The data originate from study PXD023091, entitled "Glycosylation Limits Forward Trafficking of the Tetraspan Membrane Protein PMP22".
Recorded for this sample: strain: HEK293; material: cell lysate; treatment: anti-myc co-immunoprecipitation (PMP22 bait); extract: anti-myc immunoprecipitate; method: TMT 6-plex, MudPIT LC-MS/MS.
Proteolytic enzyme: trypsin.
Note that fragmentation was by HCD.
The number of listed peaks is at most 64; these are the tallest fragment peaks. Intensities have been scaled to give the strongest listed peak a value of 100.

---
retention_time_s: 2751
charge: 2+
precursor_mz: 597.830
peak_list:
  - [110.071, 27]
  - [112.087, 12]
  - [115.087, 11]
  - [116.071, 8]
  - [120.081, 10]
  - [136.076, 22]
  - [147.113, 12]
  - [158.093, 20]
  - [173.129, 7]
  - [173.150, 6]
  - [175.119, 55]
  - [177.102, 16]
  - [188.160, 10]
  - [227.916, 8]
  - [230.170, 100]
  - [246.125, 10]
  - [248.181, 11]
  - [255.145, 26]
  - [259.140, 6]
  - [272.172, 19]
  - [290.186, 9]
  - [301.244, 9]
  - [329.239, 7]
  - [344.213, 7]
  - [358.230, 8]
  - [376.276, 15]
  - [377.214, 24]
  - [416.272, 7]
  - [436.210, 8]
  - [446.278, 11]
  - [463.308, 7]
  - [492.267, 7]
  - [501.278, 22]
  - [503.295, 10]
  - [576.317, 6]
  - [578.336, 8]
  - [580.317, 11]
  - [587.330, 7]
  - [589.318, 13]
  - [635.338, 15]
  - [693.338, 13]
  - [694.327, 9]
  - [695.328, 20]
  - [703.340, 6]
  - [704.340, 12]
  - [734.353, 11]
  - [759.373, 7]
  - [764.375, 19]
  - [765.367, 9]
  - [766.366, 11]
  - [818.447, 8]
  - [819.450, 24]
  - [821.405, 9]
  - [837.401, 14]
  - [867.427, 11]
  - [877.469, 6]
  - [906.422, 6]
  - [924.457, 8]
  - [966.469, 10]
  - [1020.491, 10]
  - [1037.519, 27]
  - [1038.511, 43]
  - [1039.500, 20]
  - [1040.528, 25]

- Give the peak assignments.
  y1 175.119
y3 377.214
b1 329.239
b2 416.272
b6 818.447
y1-NH3 158.093
y2-NH3 259.140
a1 301.244
prec-NH3 2+ 589.318
imm. R-NH3 112.087
whole tag 230.170

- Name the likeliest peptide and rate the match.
  (+229.16)-VSLSSDTTR
Match confidence: 95%

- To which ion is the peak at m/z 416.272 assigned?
  m/z 416.272: b2, the first 2 residues (VS), charge 1+.

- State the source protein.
  RAD51-associated protein 1 (RAD51AP1, Q96B01), residues 279 to 287.

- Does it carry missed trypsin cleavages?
  Missed cleavages: none.